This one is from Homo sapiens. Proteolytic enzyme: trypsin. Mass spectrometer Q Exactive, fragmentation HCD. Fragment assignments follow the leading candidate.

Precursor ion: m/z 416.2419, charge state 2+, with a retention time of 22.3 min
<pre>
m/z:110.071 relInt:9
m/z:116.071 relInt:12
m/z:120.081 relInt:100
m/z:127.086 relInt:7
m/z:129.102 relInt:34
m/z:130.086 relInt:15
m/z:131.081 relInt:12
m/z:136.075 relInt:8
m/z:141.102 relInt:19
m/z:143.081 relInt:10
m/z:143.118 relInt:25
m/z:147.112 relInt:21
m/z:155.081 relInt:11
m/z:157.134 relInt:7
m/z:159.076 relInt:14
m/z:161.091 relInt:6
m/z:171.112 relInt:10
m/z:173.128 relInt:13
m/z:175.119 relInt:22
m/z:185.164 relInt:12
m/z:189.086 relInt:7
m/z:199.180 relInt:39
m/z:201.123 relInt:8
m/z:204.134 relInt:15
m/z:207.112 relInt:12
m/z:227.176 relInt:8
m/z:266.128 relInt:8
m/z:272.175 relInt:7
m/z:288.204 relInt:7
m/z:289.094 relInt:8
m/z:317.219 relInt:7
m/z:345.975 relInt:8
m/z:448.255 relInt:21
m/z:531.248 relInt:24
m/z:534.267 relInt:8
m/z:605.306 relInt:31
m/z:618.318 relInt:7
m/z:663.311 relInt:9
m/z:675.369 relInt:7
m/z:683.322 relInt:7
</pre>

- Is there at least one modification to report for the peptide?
  Yes, namely carbamidomethylation on C5.

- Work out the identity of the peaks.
  129.102: y1-18 | 130.086: y1-17 | 147.112: y1 | 199.180: a2 | 204.134: y2 | 227.176: b2 | 289.094: internal-AGC[Carbamidomethyl] | 317.219: y3 | 534.267: y5 | 605.306: y6

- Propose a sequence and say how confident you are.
  LIAGC[Carbamidomethyl]IGK
How sure: 0.85

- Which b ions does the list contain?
  b2.

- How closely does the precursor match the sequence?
  The calculated m/z equals 416.2415; accordingly, the error equals +1.0 ppm.

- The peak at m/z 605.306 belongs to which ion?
  m/z 605.306 corresponds to y6, i.e. the last 6 residues (AGCIGK), charge 1+.

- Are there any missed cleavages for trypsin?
  Count: 0.